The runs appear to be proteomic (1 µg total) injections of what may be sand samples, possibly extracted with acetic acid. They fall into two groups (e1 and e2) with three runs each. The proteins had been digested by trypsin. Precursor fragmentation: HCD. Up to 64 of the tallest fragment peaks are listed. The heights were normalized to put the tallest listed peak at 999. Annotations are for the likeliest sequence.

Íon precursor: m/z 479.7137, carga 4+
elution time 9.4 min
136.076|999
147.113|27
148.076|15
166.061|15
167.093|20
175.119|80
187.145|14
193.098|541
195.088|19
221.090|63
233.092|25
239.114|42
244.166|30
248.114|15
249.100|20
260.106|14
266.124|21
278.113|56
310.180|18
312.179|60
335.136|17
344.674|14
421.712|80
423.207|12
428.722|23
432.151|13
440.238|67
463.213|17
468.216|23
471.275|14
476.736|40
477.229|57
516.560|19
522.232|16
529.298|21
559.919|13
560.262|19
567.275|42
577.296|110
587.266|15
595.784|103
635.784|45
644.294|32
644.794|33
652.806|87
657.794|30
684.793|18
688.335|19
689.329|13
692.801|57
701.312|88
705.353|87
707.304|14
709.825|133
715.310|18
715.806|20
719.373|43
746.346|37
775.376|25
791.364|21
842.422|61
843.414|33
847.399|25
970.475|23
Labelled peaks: 175.12 is y1+ | 312.18 is y2+ | 440.24 is y3+ | 577.30 is y4+ | 705.35 is y5+ | 842.42 is y6+ | 421.71 is y6++ | 970.48 is y7+ | 567.28 is y8++ | 595.78 is y9++ | 652.81 is y10++ | 709.83 is y11++ | 791.36 is y12++ | 221.09 is b2+ | 278.11 is b3+ | 335.14 is b4+ | 423.21 is y3-NH3+ | 688.34 is y5-NH3+ | 477.23 is y7-NH3++ | 587.27 is y9-NH3++ | 644.29 is y10-NH3++ | 701.31 is y11-NH3++ | 260.11 is b3-H2O+ | 193.10 is a2+ | 266.12 is QH internal | 136.08 is imm Y | 644.79 is y10-NH3++ 13C
Peptide call: GYGGYNNGYQHQHQHR (prob. 0.99)
Elemental formula: C82H110N30O25; Monoisotopic mass: 1914.8258 Da; Error: -0.1 ppm; Intensity explained: 77%; Cleavages seen: 14 of 15; Neutral mass: 1914.826 Da